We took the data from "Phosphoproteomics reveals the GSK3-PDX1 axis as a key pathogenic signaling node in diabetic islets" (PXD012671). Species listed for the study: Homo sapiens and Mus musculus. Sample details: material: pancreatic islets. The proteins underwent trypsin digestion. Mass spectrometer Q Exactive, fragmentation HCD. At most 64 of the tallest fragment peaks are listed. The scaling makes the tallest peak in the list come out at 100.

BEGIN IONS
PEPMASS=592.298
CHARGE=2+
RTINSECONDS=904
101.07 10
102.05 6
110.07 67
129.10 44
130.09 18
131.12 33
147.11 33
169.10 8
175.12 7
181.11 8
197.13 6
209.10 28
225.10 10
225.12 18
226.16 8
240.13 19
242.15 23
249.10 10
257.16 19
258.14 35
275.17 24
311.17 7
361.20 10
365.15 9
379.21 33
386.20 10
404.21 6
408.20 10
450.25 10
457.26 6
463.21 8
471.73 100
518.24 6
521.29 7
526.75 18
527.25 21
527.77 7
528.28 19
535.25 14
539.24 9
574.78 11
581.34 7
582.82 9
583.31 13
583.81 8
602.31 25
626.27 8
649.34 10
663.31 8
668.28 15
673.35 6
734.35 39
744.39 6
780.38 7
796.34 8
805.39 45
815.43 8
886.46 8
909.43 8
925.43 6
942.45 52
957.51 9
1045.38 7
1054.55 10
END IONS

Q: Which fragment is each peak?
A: 147.11 y1, 275.17 y2, 404.21 y3, 535.25 y4, 663.31 y5, 734.35 y6, 805.39 y7, 942.45 y8, 471.73 y8²⁺, 242.15 b2, 379.21 b3, 450.25 b4, 649.34 b6, 780.38 b7, 909.43 b8, 129.10 y1-H2O, 130.09 y1-NH3, 257.16 y2-H2O, 258.14 y2-NH3, 386.20 y3-H2O, 463.21 y8-NH3²⁺, 526.75 y9-H2O²⁺, 527.25 y9-NH3²⁺, 225.12 b2-NH3, 361.20 b3-H2O, 181.11 internal-HA-CO, 209.10 internal-HA, 408.20 internal-QHAA, 101.07 immonium Q, 102.05 immonium E, 110.07 immonium H

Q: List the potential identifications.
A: LQHAAQMEQK
Reliability: 99%
Likely also present: KPAAAAAPGTAEK, charge 2, m/z 591.83; its peaks: 226.16 b2, 581.34 b7, 602.31 y6, 673.35 y7, 744.39 y8, 815.43 y9, 886.46 y10, 957.51 y11, 1054.55 y12